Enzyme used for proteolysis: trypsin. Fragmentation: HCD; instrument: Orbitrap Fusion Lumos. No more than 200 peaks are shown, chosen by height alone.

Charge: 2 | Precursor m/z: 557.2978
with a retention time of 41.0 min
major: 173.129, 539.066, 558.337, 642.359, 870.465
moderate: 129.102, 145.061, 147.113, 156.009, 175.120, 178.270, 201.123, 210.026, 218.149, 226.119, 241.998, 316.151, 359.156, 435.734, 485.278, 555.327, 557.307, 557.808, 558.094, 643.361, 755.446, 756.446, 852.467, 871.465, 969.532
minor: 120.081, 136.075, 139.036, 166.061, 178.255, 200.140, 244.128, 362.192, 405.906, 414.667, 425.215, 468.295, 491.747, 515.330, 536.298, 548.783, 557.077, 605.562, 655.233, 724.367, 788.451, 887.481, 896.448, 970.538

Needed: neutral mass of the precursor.
By the relation M = (m/z − 1.00728) × 2, M is 1112.581 Da.

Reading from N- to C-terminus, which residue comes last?
It is lysine (K).

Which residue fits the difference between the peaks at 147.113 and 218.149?
The difference is 71.036, which corresponds to alanine (A), residue mass 71.037.

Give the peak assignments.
{"147.113": "y1", "218.149": "y2", "468.295": "y4", "555.327": "y5", "642.359": "y6", "755.446": "y7", "870.465": "y8", "435.734": "y8(2+)", "969.532": "y9", "485.278": "y9(2+)", "145.061": "b1", "244.128": "b2", "359.156": "b3", "896.448": "b8", "129.102": "y1-H2O", "200.140": "y2-H2O", "201.123": "y2-NH3", "852.467": "y8-H2O", "226.119": "b2-H2O", "548.783": "precursor-NH3(2+)", "316.151": "internal DLS", "425.215": "internal LSSH", "643.361": "y6 isotope", "756.446": "y7 isotope", "871.465": "y8 isotope", "970.538": "y9 isotope"}

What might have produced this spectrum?
[Carbamyl]-TVDLSSHLAK
Estimated confidence: very likely, 85%
Close rivals: other, long shot, 15%